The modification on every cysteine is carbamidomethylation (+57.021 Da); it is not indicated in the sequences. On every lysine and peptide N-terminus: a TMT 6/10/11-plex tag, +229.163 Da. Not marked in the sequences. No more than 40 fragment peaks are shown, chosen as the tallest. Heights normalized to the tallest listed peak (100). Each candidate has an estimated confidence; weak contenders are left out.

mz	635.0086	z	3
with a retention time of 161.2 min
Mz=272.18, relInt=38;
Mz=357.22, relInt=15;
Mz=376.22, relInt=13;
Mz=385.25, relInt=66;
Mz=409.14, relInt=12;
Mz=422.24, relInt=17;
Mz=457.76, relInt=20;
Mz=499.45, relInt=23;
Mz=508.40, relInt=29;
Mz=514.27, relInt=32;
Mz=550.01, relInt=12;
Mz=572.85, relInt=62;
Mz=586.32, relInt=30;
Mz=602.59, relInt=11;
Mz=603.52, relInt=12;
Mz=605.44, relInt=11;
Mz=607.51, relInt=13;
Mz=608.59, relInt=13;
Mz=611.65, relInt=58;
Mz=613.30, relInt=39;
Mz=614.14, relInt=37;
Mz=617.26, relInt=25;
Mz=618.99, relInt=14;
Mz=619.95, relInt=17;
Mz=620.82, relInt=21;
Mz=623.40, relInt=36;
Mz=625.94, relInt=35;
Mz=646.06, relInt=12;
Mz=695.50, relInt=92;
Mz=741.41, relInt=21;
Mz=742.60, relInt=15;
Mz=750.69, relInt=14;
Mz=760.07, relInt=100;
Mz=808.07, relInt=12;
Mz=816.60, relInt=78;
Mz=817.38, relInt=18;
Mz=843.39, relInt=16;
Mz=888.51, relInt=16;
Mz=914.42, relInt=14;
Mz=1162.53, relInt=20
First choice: ADAVQEATFQVELPR [0.99]
Modifications: only the fixed ones; Explained intensity: 64%; Neutral mass: 1902.004 Da; Order taken from the database: A1-V4, Q5-E6, P14-R15
Ion assignments: b(12)^2 760.07, b(11)^2 695.50, b(13)^2 816.60, y(3) 385.25, b(9)-18^2 572.85, y(5) 613.30, y(2) 272.18, y(4) 514.27, b(4) 586.32, b(8)^2 508.40, b(8)-18^2 499.45, y(6) 741.41, b(7)^2 457.76, b(9) 1162.53, b(6)^2 422.24, b(6) 843.39, y(7) 888.51, b(7) 914.42, b(10)^2 646.06

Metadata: The sample was obtained from Mus musculus. The study tests whether alternative complement pathway factor B (Cfb) is needed for sub-RPE deposit formation in Efemp1 R345W knock-in mice, a model with features of age-related macular degeneration. Eye proteomes from aged mice of different genotypes were compared by TMT11 multiplexed quantitative proteomics. All runs are fractions of one pooled labelled sample. The proteins had been digested by trypsin. Peptides were fragmented with CID and the spectra were recorded on Orbitrap Fusion Lumos. Fragments were measured at unit resolution, so match them within 0.5 m/z.